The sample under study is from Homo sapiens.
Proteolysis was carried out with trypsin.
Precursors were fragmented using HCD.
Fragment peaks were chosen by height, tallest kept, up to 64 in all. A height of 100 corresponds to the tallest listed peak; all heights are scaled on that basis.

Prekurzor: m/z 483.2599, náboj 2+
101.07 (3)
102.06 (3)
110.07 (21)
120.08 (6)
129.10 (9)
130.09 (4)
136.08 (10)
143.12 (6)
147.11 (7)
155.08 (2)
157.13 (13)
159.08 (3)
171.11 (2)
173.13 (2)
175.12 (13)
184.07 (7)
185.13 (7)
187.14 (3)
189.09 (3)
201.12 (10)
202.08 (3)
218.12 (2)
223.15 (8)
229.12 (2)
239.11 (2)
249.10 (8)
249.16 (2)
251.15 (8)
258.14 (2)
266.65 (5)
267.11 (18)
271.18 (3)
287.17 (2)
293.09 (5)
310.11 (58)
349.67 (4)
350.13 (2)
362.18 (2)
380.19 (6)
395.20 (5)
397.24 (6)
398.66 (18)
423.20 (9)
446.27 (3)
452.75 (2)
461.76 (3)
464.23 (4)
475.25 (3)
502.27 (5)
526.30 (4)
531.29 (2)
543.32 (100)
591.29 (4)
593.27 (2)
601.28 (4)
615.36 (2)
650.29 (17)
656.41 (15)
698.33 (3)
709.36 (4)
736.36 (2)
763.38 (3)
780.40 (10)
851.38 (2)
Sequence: [Carbamyl]-EHIPGTLR
Conf.: 0.99
Next best: -
Explained intensity: 51%
Protein: Pyruvate dehydrogenase protein X component, mitochondrial (PDHX, O00330)
Position in protein: 174-181
Species: Homo sapiens
Neutral mass: 964.505 Da
Matched peaks: 102.06 = immonium E, 110.07 = immonium H, 155.08 = internal PG, 159.08 = internal GT, 175.12 = y1, 223.15 = internal HI-CO, 251.15 = internal HI, 271.18 = y2-NH3, 310.11 = b2, 395.20 = a3, 397.24 = y7(2+), 423.20 = b3, 446.27 = y4, 526.30 = y5-NH3, 543.32 = y5, 656.41 = y6